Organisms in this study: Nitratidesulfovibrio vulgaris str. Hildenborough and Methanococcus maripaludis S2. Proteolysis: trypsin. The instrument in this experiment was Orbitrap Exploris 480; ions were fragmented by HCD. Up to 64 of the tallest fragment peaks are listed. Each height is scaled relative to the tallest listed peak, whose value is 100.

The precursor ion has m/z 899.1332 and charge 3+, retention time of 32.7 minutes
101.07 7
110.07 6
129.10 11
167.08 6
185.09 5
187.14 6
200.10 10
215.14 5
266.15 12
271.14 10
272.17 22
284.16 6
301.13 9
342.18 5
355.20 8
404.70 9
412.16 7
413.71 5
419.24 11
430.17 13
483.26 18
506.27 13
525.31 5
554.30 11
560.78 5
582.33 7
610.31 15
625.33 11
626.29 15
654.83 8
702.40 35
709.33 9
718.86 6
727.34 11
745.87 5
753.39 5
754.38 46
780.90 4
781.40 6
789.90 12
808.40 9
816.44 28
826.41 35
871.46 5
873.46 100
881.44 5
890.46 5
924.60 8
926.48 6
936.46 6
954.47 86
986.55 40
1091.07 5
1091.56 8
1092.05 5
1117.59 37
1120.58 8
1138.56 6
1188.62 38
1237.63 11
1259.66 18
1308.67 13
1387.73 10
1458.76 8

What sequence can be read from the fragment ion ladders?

For precursor m/z 899.1332 and charge 3+: neutral mass 2694.378 Da.

y series from the C-terminal end, starting value H2O + H+ (19.018):
y2 272.17: +253.15 = a gap (could be P + R, in either order)
y3 419.24: +147.07 = F
y4 506.27: +87.03 = S
y6 702.40: +196.13 = a gap (could be P + V, in either order)
y7 816.44: +114.04 = N
y8 873.46: +57.02 = G
y9 986.55: +113.09 = L/I
y10 1117.59: +131.04 = M
y11 1188.62: +71.03 = A
y12 1259.66: +71.04 = A
y13 1387.73: +128.07 = Q
y14 1458.76: +71.03 = A
Last y -> MH+ (whole peptide): 1236.63 = a gap that this step does not resolve

From a start of one proton (1.007), the b ions read from the N-terminal end:
b2 301.13: +300.12 = a gap (could be H + Y, or N + W, in either order)
b3 430.17: +129.04 = E
b5 626.29: +196.12 = a gap (could be P + V, in either order)
b6 727.34: +101.05 = T
b7 826.41: +99.07 = V
b8 954.47: +128.06 = Q
b10 1138.56: +184.09 = a gap (could be P + S, in either order)
b11 1237.63: +99.07 = V
b12 1308.67: +71.04 = A

So far the sequence reads (300.12 Da)E(196.12 Da)TVQ(184.09 Da)VAQAAMLGN(196.13 Da)SF(253.15 Da), with masses in place of the unread parts. I and L are not distinguished.

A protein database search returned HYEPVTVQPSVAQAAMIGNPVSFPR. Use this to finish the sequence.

300.12: HY, 300.122 by calculation
196.12: PV, 196.121 by calculation
184.09: PS, 184.085 by calculation
196.13: PV, 196.121 by calculation
253.15: PR, 253.154 by calculation
Its calculated mass is 2694.359 Da, and the precursor gives 2694.378.

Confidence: firm, 99%
Fragment matches: y2 at 272.17, y3 at 419.24, y4 at 506.27, y6 at 702.40, y7 at 816.44, y8 at 873.46, y9 at 986.55, y10 at 1117.59, y11 at 1188.62, y12 at 1259.66, y13 at 1387.73, y14 at 1458.76, y17++ at 871.46, b2 at 301.13, b3 at 430.17, b5 at 626.29, b6 at 727.34, b7 at 826.41, b7++ at 413.71, b8 at 954.47, b10 at 1138.56, b11 at 1237.63, b12 at 1308.67, b12++ at 654.83, b13++ at 718.86, b14++ at 754.38, b15++ at 789.90, y18-H2O++ at 926.48, b3-H2O at 412.16, b6-H2O at 709.33, b7-H2O at 808.40, b7-H2O++ at 404.70, b8-H2O at 936.46, b10-H2O++ at 560.78, b11-H2O++ at 610.31, b14-NH3++ at 745.87, b15-H2O++ at 780.90, b15-NH3++ at 781.40, internal PS-H2O at 167.08, internal PS at 185.09, internal AQ at 200.10, internal PSV-H2O at 266.15, internal AQA at 271.14, internal PSV at 284.16, internal AQAA at 342.18, internal PSVA at 355.20, internal PSVAQ at 483.26, internal PVTVQ at 525.31, internal PSVAQA at 554.30, immonium Q at 101.07, immonium H at 110.07